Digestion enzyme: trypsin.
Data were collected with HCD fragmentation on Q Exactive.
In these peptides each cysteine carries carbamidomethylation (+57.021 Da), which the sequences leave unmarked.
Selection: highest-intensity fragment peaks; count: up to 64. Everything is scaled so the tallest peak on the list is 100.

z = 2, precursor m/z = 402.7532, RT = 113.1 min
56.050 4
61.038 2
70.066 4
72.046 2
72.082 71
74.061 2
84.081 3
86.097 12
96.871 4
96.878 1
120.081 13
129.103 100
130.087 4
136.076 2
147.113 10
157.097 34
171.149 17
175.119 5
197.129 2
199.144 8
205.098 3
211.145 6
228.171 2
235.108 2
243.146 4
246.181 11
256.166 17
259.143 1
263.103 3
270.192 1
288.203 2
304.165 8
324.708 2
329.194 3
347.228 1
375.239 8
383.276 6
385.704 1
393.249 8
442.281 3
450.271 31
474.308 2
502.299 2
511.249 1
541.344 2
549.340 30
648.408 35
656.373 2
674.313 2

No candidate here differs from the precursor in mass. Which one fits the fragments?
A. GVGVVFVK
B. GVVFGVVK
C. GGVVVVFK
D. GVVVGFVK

GVVVGFVK (D).

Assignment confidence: 99%
Ions assigned: 72.082: immonium V, 84.081: immonium K-17, 120.081: immonium F, 129.103: a2, 130.087: y1-17, 147.113: y1, 157.097: b2, 171.149: internal VV-28, 199.144: internal VV, 205.098: internal GF, 228.171: a3, 246.181: y2, 256.166: b3, 304.165: internal VGF, 324.708: y6^2, 375.239: y3-18, 393.249: y3, 450.271: y4, 549.340: y5, 648.408: y6